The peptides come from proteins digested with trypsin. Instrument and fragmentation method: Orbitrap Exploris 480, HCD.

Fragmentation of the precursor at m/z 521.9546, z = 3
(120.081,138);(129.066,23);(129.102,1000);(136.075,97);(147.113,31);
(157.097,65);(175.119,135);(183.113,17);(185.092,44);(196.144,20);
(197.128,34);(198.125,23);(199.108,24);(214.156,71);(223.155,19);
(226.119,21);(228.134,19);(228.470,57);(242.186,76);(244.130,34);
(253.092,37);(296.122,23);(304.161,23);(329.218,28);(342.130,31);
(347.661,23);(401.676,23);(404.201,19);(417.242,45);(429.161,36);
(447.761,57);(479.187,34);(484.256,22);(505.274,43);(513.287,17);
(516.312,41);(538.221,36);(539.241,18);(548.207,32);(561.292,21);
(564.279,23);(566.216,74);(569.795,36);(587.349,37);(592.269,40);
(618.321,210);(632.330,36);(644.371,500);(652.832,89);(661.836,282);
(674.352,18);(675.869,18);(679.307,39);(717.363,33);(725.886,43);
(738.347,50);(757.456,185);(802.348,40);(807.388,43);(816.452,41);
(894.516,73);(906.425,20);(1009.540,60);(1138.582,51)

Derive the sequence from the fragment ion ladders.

From precursor m/z 521.9546 and charge 3+, the neutral mass comes to 1562.842 Da.

Starting from water plus a proton (19.018), the y series reads from the C-terminus:
y1 175.119: +156.101 = R
y2 304.161: +129.042 = E
y3 417.242: +113.081 = L/I
y4 516.312: +99.070 = V
y5 587.349: +71.037 = A
y6 644.371: +57.022 = G
y7 757.456: +113.085 = L/I
y8 894.516: +137.060 = H
y9 1009.540: +115.024 = D
y10 1138.582: +129.042 = E
The whole peptide (MH+) lies 425.27 above the last y ion, matching a stretch of undetermined residues

b ladder from the N-terminus, baseline proton = 1.007:
b2 242.186: +241.179 = a gap, perhaps K + L/I
b3 329.218: +87.032 = S

The complement of y 1138.582 lies 97.06 from b 329.218: P

Reading, N- to C-terminus: [gap 241.179]SPEDHLGAVLER (unresolved stretches are given as masses). L is written for L/I.

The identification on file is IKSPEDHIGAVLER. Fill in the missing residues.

IK weighs 241.179, for the gap of 241.179.
Total: 1562.842 Da calculated, 1562.842 Da from the precursor.

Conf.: 99%
Interpreted peaks: y6 at 644.371, y12^2 at 661.836, y11^2 at 618.321, y7 at 757.456, y1 at 175.119, y12-18^2 at 652.832, b2 at 242.186, y8 at 894.516, internal SP-28 at 157.097, y9 at 1009.540, y8^2 at 447.761, y10 at 1138.582, y3 at 417.242, internal SP at 185.092, y9^2 at 505.274, y13^2 at 725.886, y4 at 516.312, internal PEDHI at 592.269, y5 at 587.349, internal DH at 253.092, y10^2 at 569.795, internal SPED at 429.161, internal PEDH at 479.187, internal PED at 342.130, b3 at 329.218, internal GA at 129.066, y2 at 304.161, y13^3 at 484.256, internal GAV at 228.134, b7^2 at 404.201